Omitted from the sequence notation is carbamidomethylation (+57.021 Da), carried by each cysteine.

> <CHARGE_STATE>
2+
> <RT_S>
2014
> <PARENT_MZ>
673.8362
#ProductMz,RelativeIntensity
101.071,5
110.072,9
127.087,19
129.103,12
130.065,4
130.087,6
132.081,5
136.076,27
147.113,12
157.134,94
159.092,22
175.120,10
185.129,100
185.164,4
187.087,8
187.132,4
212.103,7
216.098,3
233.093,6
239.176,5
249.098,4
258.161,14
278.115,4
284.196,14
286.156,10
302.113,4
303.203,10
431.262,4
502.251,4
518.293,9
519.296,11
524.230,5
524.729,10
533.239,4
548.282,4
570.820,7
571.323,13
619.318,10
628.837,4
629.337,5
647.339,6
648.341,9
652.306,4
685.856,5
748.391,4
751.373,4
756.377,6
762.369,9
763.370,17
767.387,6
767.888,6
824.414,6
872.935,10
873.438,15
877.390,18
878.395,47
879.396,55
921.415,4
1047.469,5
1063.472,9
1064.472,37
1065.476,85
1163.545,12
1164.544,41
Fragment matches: 147.11 = y1, 303.20 = y3, 431.26 = y4, 518.29 = y5, 647.34 = y6, 762.37 = y7, 877.39 = y8, 1063.47 = y9, 185.13 = b2, 284.20 = b3, 129.10 = y1-18, 130.09 = y1-17, 157.13 = a2, 101.07 = imm(Q), 159.09 = imm(W)
Match: AIVWDDESQGVK (0.99)
Mods: none
Chemical formula: C59H91N15O21
Share of listed intensity explained: 36%
Bond coverage: 9 of 11
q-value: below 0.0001
Protein match: Elongation factor G (fusA, A0A1B4PUI5)
Protein positions: 190-201
Measured neutral mass: 1345.658 Da

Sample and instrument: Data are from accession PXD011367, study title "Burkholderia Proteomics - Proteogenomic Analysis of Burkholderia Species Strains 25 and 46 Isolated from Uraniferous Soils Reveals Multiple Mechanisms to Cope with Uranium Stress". Organism: Burkholderia sp. H5.7(2011). The sample: strain: SRS-46; genome: SAMN08567954; material: cells; treatment: untreated (no uranium); dose: 0 µM uranium; time: 1 day; medium: 4 M medium with 0.04% yeast extract. The peptides result from digestion with trypsin. Note that the instrument was Q Exactive.